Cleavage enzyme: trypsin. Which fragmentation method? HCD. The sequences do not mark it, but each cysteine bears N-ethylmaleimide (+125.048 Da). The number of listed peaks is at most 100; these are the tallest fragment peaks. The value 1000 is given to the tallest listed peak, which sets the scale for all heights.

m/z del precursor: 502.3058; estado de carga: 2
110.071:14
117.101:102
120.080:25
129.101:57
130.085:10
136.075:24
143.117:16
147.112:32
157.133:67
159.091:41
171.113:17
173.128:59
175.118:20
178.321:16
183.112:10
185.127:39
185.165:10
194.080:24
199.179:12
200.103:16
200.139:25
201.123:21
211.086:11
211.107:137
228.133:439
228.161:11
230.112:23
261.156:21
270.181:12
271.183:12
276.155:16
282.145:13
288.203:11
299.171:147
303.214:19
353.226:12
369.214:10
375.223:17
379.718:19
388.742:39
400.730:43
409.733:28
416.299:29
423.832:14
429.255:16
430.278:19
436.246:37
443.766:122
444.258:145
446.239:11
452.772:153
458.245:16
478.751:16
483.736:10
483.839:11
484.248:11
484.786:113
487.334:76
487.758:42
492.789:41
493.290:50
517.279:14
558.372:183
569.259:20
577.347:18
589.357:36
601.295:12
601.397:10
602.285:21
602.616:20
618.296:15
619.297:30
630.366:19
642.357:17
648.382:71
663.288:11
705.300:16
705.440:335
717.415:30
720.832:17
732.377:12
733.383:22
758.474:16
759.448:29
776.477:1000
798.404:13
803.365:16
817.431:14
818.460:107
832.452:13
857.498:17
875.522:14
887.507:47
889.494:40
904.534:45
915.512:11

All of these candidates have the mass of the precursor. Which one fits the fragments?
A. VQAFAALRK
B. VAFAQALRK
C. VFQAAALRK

Pick A, VQAFAALRK. Matched b and y ions stand at 17 for A, 10 for B and 11 for C.

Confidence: 0.99
Fragment annotation:
120.080: imm F
129.101: y1-H2O
130.085: y1-NH3
147.112: y1
157.133: int. AL-CO
185.127: int. AL
200.103: int. QA
200.139: a2
211.107: b2-NH3
228.133: b2
282.145: b3-NH3
299.171: b3
303.214: y2
353.226: y6++
388.742: y7++
416.299: y3
429.255: b8++
444.258: y8-NH3++
446.239: b4
452.772: y8++
487.334: y4
517.279: b5
558.372: y5
705.440: y6
759.448: y7-NH3
776.477: y7
857.498: b8
887.507: y8-NH3
904.534: y8